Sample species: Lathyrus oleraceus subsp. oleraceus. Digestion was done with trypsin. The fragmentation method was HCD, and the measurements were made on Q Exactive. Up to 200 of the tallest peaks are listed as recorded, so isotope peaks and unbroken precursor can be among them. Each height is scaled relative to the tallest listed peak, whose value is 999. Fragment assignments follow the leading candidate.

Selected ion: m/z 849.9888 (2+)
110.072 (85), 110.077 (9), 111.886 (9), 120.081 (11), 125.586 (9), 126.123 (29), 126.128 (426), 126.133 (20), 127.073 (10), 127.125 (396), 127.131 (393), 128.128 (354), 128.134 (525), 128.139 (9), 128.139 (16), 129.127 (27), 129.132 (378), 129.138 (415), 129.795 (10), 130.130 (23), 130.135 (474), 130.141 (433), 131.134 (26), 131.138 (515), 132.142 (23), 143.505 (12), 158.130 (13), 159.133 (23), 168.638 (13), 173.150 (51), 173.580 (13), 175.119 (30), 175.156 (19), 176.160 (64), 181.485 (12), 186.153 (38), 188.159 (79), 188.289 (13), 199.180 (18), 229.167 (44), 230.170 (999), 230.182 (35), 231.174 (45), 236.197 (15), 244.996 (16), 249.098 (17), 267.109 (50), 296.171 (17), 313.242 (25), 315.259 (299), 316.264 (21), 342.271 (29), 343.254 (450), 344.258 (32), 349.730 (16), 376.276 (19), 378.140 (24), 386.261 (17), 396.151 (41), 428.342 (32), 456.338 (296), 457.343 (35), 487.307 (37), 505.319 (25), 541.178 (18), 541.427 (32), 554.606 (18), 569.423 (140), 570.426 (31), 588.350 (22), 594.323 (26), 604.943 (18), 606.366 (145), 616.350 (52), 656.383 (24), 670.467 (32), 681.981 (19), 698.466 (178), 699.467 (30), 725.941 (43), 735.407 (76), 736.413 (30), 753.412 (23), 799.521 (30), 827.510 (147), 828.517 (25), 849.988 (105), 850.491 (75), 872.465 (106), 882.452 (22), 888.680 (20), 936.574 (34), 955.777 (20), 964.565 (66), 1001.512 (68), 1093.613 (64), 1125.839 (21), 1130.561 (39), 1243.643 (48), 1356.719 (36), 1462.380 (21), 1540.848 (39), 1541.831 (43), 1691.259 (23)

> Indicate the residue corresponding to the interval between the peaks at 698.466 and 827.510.
Gap of 129.044 observed, consistent with residue mass 129.043 for glutamate (E).

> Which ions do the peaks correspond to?
606.366: y3, 735.407: y4, 872.465: y5, 1001.512: y6, 1130.561: y7, 1243.643: y8, 1356.719: y9, 343.254: b1, 456.338: b2, 569.423: b3, 698.466: b4, 827.510: b5, 964.565: b6, 1093.613: b7, 725.941: b8++, 588.350: y3-H2O, 315.259: a1, 428.342: a2, 541.427: a3, 670.467: a4, 936.574: a6, 849.988: parent++, 249.098: int EH-H2O, 267.109: int EH, 378.140: int EEH-H2O, 396.151: int EEH, 487.307: int EK(tmt), 616.350: int EK(tmt)E, 753.412: int EHEK(tmt), 110.072: imm(H), 230.170: tag ion, 126.123: reporter, 126.128: reporter, 126.133: reporter, 127.125: reporter, 127.131: reporter, 128.128: reporter, 128.134: reporter, 128.139: reporter, 128.139: reporter, 129.127: reporter, 129.132: reporter, 129.138: reporter, 130.130: reporter, 130.135: reporter, 130.141: reporter, 131.134: reporter, 131.138: reporter, 132.142: reporter 13C, 231.174: tag ion 13C, 316.264: a1 13C, 344.258: b1 13C, 457.343: b2 13C, 570.426: b3 13C, 699.467: b4 13C, 736.413: y4 13C, 828.517: b5 13C, 850.491: parent++ 13C

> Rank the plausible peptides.
(tmt)-ILLEEHEK(tmt)ET [99%]

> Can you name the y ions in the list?
y3, y4, y5, y6, y7, y8 and y9.

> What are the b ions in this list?
b1, b2, b3, b4, b5, b6, b7 and b8.

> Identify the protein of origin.
Provicilin (P02855, Pisum sativum), residues 8 to 17; number of other genes with the same peptide: 5.

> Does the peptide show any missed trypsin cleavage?
Number missed: 1, directly after K8.